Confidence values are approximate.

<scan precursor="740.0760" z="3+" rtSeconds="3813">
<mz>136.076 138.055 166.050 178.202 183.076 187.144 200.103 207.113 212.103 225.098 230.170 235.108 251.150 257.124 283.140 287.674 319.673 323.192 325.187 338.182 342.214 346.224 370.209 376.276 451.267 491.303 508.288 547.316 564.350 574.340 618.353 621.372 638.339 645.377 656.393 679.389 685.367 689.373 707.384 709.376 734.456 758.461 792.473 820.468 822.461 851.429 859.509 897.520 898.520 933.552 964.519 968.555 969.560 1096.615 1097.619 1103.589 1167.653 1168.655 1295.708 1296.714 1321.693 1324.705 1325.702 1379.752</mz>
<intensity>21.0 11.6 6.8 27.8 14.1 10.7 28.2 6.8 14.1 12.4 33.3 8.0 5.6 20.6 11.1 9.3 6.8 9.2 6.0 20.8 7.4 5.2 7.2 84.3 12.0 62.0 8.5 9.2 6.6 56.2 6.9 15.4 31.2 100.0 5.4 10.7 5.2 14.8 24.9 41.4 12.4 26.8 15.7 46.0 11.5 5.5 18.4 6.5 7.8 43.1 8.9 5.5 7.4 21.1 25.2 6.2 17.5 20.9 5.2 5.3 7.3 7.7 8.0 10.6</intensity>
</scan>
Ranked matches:
1) AQGLISHIIYAQTLAM(ox)DK(tmt) (0.99)
Modifications: oxidation on M16 and a TMT 6/10/11-plex tag on K18
Precursor mass error: +1.4 ppm
Bond coverage: 14 of 17
From protein: Glycine N-acyltransferase-like protein (Gm4952, Q5FW57)
Observed mass: 2217.206 Da
Fragment annotation: 136.08 (Y immonium) | 183.08 (b2-NH3) | 200.10 (b2) | 207.11 (int. YA-CO) | 225.10 (int. SH) | 230.17 (whole tag) | 235.11 (int. YA) | 251.15 (int. HI) | 257.12 (b3) | 287.67 (y3-CH4SO^2+) | 319.67 (y3^2+) | 338.18 (int. ISH) | 342.21 (a4) | 370.21 (b4) | 376.28 (y1) | 451.27 (int. LISH) | 491.30 (y2) | 574.34 (y3-CH4SO) | 638.34 (y3) | 645.38 (y4-CH4SO) | 679.39 (a7) | 689.37 (b7-H2O) | 707.38 (b7) | 709.38 (y4) | 758.46 (y5-CH4SO) | 792.47 (a8) | 820.47 (b8) | 822.46 (y5) | 859.51 (y6-CH4SO) | 933.55 (b9) | 1096.62 (b10) | 1097.62 (b10 iso1) | 1167.65 (b11) | 1168.66 (b11 iso1) | 1295.71 (b12) | 1296.71 (b12 iso1)

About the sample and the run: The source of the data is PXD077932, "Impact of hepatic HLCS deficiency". The sample was sourced from Mus musculus. Sample details: run type: fraction series; material: liver; genotype: Hlcs floxed; time: 24 h fasted; tmt mix: eGFP-injected control and iCre-injected Hlcs liver knockout; fraction: 8. The digestion used trypsin. These are HCD spectra acquired on Orbitrap Fusion Lumos.